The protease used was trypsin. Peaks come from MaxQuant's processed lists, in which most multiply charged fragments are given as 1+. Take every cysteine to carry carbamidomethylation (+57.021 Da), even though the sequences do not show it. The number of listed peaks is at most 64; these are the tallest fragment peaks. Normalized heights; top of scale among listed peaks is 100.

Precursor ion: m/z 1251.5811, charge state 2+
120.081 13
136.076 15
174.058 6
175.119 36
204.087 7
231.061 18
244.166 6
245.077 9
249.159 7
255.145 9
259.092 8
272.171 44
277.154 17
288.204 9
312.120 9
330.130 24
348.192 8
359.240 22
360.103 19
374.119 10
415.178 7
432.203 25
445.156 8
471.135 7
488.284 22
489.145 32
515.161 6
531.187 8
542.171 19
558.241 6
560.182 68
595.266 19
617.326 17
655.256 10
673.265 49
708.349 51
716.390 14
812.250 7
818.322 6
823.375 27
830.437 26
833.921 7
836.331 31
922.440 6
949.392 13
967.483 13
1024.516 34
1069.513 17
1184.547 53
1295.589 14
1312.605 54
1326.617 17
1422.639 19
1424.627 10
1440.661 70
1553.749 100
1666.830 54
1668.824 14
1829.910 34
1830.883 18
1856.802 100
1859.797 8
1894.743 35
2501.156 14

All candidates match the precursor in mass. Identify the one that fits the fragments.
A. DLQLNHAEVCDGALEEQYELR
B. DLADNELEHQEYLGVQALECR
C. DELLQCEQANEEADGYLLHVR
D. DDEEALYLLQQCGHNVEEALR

Option: D; peptide: DDEEALYLLQQCGHNVEEALR.

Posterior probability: 0.99
Assigned peaks: 136.08 -> immonium Y | 175.12 -> y(1) | 231.06 -> b(2) | 245.08 -> int DE | 249.16 -> int LY-CO | 259.09 -> int EE | 277.15 -> int LY | 288.20 -> y(2) | 312.12 -> int EEA-H2O | 330.13 -> int EEA | 348.19 -> int ALY | 359.24 -> y(3) | 360.10 -> b(3) | 374.12 -> int DEE | 445.16 -> int DEEA | 471.14 -> b(4)-H2O | 488.28 -> y(4) | 489.15 -> b(4) | 542.17 -> b(5)-H2O | 560.18 -> b(5) | 617.33 -> y(5) | 655.26 -> b(6)-H2O | 673.27 -> b(6) | 716.39 -> y(6) | 818.32 -> b(7)-H2O | 830.44 -> y(7) | 833.92 -> y(14)^2 | 836.33 -> b(7) | 1024.52 -> y(9) | 1184.55 -> y(10) | 1295.59 -> y(11)-NH3 | 1312.61 -> y(11) | 1422.64 -> y(12)-H2O | 1440.66 -> y(12) | 1553.75 -> y(13) | 1666.83 -> y(14) | 1829.91 -> y(15)